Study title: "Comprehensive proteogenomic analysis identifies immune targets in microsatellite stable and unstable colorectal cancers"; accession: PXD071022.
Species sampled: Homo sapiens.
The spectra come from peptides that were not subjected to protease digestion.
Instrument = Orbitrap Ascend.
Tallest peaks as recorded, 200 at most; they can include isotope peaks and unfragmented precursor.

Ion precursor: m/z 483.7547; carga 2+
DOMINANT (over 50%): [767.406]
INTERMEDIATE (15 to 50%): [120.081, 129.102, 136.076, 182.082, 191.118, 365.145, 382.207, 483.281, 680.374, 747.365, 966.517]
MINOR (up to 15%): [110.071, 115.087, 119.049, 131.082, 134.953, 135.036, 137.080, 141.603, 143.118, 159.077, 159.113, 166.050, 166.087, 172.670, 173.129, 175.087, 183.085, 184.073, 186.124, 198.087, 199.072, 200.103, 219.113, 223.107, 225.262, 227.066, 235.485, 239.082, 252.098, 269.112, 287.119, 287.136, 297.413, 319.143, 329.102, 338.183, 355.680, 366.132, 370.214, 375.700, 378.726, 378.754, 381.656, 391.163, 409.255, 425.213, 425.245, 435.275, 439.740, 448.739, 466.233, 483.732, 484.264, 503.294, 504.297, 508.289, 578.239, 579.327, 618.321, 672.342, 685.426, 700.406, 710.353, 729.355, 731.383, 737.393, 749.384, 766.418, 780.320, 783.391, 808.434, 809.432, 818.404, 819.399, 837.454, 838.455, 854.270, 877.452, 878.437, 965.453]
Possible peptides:
- AQSTAGRLY (near certain)
Modifications: none
Monoisotopic mass: 965.4930 Da
Explained intensity: 30%
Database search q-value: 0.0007
Neutral mass: 965.495 Da
Order not shown by the fragments: A1-Q2, G6-R7
Ions assigned:
m/z 136.076: imm. Y
m/z 137.080: imm. Y 13C
m/z 182.082: y1
m/z 183.085: y1 13C
m/z 200.103: b2
m/z 287.136: b3
m/z 508.289: y4
m/z 579.327: y5
m/z 672.342: b7
m/z 680.374: y6
m/z 767.406: y7
m/z 877.452: y8-H2O
m/z 878.437: y8-NH3